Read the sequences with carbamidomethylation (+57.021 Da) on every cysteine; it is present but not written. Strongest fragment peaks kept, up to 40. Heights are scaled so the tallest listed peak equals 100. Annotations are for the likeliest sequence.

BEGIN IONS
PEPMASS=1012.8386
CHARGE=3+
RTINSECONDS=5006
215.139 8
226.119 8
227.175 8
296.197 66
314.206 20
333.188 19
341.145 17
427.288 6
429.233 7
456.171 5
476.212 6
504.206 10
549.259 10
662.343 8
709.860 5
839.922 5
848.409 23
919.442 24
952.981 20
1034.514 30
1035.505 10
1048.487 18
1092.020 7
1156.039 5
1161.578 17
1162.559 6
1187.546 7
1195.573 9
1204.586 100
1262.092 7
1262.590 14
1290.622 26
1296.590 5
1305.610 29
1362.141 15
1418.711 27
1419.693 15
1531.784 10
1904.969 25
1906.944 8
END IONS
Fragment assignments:
| m/z | ion |
|---|---|
| 333.188 | y3 +ASR |
| 549.259 | y5 +TD |
| 662.343 | y6 +I |
| 848.409 | y8 +GE |
| 919.442 | y9 +A |
| 1048.487 | y10 +E |
| 1161.578 | y11 +L |
| 1290.622 | y12 +E |
| 1418.711 | y13 +K |
| 709.860 | y13(2+) |
| 1531.784 | y14 +L |
| 839.922 | y15(2+) +F |
| 1904.969 | y17 +PE |
| 952.981 | y17(2+) |
| 1034.514 | y18(2+) +Y |
| 1092.020 | y19(2+) +D |
| 1156.039 | y20(2+) +Q |
| 1204.586 | y21(2+) +P |
| 1262.092 | y22(2+) +D |
| 1305.610 | y23(2+) +S |
| 1362.141 | y24(2+) +L |
| 314.206 | b3 +VTI |
| 427.288 | b4 +L |
| 1195.573 | y21-H2O(2+) |
| 1296.590 | y23-H2O(2+) |
| 296.197 | b3-H2O |
| 215.139 | internal TI |
| 226.119 | internal PQ |
| 227.175 | internal IL |
| 341.145 | internal DPQ |
| 429.233 | internal ILSD |
| 456.171 | internal DPQD |
| 504.206 | internal PQDY |
| 1262.590 | y22(2+) M+1 |
Sequences that fit:
1. VTILSDPQDYPEFLKELEAGEITDASR (very high, 99%)
Elemental formula: C134H210N32O48; Error: -1.2 ppm; Intensity explained: 92%; Bonds covered: 19 of 26; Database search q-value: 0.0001; Organism: Aspergillus brasiliensis; Stretches of unproven order: V1-I3, P11-E12, G20-E21, T23-D24, A25-R27

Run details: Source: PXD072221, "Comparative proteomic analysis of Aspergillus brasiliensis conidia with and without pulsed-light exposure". The specimen is from Aspergillus brasiliensis CBS 101740. enzyme=trypsin. Instrument | Q Exactive HF.